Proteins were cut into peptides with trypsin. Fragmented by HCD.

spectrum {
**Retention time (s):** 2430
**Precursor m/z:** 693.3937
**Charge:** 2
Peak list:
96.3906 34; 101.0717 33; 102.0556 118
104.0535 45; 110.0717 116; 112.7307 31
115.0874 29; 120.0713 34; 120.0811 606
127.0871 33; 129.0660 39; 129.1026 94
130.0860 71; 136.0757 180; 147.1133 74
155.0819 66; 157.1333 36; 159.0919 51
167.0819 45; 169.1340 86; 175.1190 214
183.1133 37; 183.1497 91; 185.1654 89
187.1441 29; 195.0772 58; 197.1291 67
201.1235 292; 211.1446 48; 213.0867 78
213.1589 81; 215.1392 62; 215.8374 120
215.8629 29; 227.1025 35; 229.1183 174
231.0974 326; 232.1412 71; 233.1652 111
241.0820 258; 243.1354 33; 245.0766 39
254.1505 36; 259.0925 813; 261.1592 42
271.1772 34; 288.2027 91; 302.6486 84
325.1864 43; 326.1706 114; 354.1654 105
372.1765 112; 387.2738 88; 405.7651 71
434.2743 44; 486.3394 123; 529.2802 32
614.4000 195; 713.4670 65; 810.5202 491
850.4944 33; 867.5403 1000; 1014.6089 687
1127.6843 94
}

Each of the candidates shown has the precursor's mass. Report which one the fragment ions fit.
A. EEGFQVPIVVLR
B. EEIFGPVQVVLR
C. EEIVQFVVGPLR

Choice B, EEIFGPVQVVLR. b and y ions matched to peaks: 6 for A, 14 for B and 6 for C.

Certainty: very strong, 99%
What each peak is: 101.0717 (immonium Q), 102.0556 (a1), 120.0811 (immonium F), 127.0871 (int GP-CO), 155.0819 (int GP), 169.1340 (int PV-CO), 175.1190 (y1), 185.1654 (int VL-CO), 197.1291 (int PV), 213.1589 (int VL), 215.1392 (int EI-CO), 231.0974 (a2), 233.1652 (int IF-CO), 241.0820 (b2-H2O), 243.1354 (int EI), 254.1505 (int GPV), 259.0925 (b2), 261.1592 (int IF), 271.1772 (y2-NH3), 288.2027 (y2), 325.1864 (int PVQ), 354.1654 (b3-H2O), 372.1765 (b3), 387.2738 (y3), 405.7651 (y7(2+)), 434.2743 (y8(2+)), 486.3394 (y4), 614.4000 (y5), 713.4670 (y6), 810.5202 (y7), 867.5403 (y8), 1014.6089 (y9), 1127.6843 (y10)